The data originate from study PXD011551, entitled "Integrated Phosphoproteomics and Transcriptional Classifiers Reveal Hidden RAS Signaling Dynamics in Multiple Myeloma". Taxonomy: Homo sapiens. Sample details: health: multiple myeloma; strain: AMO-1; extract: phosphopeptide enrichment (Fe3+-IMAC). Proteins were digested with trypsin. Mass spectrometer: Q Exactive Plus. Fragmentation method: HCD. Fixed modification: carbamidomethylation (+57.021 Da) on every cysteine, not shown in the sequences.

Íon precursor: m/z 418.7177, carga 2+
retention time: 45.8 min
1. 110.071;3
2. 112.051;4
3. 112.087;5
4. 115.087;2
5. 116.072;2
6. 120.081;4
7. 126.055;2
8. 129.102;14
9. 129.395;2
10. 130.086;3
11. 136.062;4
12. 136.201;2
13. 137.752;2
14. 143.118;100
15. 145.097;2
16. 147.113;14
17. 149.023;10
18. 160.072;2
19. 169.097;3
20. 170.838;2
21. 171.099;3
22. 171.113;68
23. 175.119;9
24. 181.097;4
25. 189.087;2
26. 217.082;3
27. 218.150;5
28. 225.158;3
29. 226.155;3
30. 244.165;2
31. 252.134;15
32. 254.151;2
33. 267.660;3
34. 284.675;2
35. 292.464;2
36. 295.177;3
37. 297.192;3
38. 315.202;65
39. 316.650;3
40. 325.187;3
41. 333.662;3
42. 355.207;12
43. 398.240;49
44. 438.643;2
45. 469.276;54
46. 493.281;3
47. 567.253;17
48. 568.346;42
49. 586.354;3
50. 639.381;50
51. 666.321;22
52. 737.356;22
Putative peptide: VAVAT(+79.97)PAK (confidence 99%)
Modified residues: phosphorylation on T5 | Molecular formula: C34H62N9O13P | Calculated mass: 835.4205 Da | Precursor mass error: +0.5 ppm | Cleavages seen: 6 of 7 | Source protein: Nucleolin (NCL, P19338) | Location: 72-79 | Species: Homo sapiens | Order taken from the database: A4-T5
Peak annotations:
129.102 → y1-H2O
130.086 → y1-NH3
143.118 → a2
147.113 → y1
169.097 → internal PA
171.113 → b2
218.150 → y2
284.675 → y6-H3PO4(2+)
297.192 → y3-H2O
315.202 → y3
333.662 → y6(2+)
398.240 → y4-H3PO4
469.276 → y5-H3PO4
567.253 → y5
568.346 → y6-H3PO4
639.381 → y7-H3PO4
666.321 → y6
737.356 → y7